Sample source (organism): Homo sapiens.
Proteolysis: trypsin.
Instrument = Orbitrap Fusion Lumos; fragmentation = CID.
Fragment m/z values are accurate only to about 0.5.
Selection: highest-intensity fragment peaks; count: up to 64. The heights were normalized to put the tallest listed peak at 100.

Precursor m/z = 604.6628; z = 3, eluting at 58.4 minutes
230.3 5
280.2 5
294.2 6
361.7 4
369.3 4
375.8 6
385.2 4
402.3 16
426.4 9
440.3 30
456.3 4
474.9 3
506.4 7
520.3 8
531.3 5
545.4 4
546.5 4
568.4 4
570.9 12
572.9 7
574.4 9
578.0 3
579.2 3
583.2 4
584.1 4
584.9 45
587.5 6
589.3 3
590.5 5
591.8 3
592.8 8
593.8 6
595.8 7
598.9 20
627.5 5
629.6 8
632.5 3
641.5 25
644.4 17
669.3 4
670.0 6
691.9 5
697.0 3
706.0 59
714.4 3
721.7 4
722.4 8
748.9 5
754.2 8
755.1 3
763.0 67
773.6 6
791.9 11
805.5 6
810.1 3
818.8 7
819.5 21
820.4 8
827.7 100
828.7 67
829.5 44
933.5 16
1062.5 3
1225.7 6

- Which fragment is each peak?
  402.3 y3 | 531.3 y4 | 644.4 y5 | 773.6 y6 | 933.5 y7 | 1062.5 y8 | 1225.7 y9 | 587.5 b1 | 440.3 b3++ | 584.9 b5++ | 641.5 b6++ | 706.0 b7++ | 763.0 b8++ | 819.5 b9++ | 754.2 b8-H2O++ | 598.9 prec-H2O+++

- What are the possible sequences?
  (+229.16)-K(+229.16)YEC(+57.02)ELENLR
Estimated confidence: almost certain
Alternatives: none found

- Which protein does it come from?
  GRIP and coiled-coil domain-containing protein 2 (GCC2, Q8IWJ2), residues 294 to 303.

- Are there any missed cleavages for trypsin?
  1; cleavage was missed after K1.